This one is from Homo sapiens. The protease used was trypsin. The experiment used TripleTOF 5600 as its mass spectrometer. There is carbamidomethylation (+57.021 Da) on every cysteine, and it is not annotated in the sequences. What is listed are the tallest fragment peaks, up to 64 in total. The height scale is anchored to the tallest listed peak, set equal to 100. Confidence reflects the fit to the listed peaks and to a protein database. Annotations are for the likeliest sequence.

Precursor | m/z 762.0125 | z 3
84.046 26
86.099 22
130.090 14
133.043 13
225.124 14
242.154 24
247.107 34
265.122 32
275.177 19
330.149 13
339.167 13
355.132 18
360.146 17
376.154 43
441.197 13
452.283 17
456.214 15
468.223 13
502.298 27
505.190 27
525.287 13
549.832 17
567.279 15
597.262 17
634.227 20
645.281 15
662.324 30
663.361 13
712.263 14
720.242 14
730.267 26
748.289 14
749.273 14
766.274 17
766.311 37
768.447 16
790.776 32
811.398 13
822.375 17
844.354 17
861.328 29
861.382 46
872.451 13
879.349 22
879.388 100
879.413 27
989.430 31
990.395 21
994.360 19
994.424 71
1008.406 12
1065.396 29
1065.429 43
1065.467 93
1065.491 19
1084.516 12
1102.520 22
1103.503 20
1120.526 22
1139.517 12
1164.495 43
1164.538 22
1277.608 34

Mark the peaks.
mz,ion
502.298,y4
662.324,y5 +C
822.375,y6 +C
994.424,y8 +DG
1065.429,y9 +A
1164.495,y10 +V
1277.608,y11 +L
766.274,b6
879.388,b7 +I
1120.526,b9 +QL
376.154,b3-H2O
505.190,b4-H2O
634.227,b5-H2O
748.289,b6-H2O
749.273,b6-NH3
989.430,b8-H2O
990.395,b8-NH3
1102.520,b9-H2O
1103.503,b9-NH3
265.122,a2
86.099,imm. L/I
133.043,imm. C(cam)

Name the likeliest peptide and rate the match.
EYTEENIQLVADGCCNLQK (99%)

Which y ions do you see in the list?
y4, y5, y6, y8, y9, y10 and y11.